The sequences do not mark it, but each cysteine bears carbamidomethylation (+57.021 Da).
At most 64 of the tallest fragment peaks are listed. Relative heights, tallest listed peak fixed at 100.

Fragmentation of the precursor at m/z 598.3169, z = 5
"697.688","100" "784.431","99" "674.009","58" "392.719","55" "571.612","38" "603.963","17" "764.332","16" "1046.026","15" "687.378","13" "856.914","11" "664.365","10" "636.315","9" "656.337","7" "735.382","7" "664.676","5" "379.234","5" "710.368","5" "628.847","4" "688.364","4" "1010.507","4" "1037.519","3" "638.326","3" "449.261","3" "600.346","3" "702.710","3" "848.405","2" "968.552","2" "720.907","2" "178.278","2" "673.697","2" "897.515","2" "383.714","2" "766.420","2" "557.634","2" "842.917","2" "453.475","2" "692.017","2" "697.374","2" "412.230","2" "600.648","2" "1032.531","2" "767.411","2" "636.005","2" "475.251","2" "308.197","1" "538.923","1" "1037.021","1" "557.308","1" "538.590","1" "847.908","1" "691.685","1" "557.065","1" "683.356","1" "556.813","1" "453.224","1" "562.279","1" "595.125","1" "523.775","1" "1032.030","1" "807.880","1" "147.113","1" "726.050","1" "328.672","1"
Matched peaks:
147.11 → y1 +K
600.35 → y5
687.38 → y6 +S
784.43 → y7 +P
392.72 → y7(2+)
897.52 → y8 +I
449.26 → y8(2+)
968.55 → y9 +A
764.33 → b7
538.59 → b14(3+)
856.91 → b15(2+) +V
571.61 → b15(3+)
603.96 → b16(3+) +P
636.32 → b17(3+) +P
1010.51 → b18(2+) +L
674.01 → b18(3+)
1046.03 → b19(2+) +A
697.69 → b19(3+)
735.38 → b20(3+) +I
766.42 → y7-H2O
767.41 → y7-NH3
383.71 → y7-H2O(2+)
847.91 → b15-H2O(2+)
848.41 → b15-NH3(2+)
1037.02 → b19-H2O(2+)
1037.52 → b19-NH3(2+)
308.20 → internal PPL
379.23 → internal PPLA
412.23 → internal PSAR
638.33 → internal PSARPE
538.92 → b14(3+) 13C
Best match: SNFSRGDERRHEAAVPPLAIPSARPEK - 0.90
Mods: none | Calculated mass: 2986.5485 Da | Precursor mass error: -0.1 ppm | Explained intensity: 86% | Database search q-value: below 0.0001 | Organism: Homo sapiens

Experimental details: Species in the dataset: Homo sapiens and Mus musculus. The protease here was trypsin. Mass spectrometer Orbitrap Fusion Lumos, fragmentation HCD.